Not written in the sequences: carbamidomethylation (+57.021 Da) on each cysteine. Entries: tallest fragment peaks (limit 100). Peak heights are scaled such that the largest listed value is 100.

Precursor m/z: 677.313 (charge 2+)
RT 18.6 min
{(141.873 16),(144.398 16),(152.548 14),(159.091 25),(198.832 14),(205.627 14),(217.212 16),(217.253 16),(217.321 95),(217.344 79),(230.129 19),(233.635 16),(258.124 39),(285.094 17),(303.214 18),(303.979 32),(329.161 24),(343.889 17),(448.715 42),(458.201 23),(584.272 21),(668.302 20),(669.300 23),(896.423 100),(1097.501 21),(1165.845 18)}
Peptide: WAAEPEHDDRK, probability 0.99
PTMs: none
Chemical formula: C58H84N18O20
Bond coverage: 5 of 10
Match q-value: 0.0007
Taxon: Danio rerio
Observed mass: 1352.611 Da
Order not fixed by the main ion series: P5-D9, R10-K11
Assignments: 303.214 = y2 | 896.423 = y7 | 448.715 = y7 2+ | 584.272 = y10 2+ | 258.124 = b2 | 329.161 = b3 | 458.201 = b4 | 230.129 = a2 | 668.302 = parent-H2O 2+ | 159.091 = W immonium

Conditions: Sampled organism(s): Danio rerio. Conditions of this sample: material: photoreceptor outer segments (retina); genotype: wild type sibling; time: adult, 5 months; extract: sucrose gradient enriched outer segments. Digest: trypsin. Spectra from Q Exactive HF, fragmentation method HCD.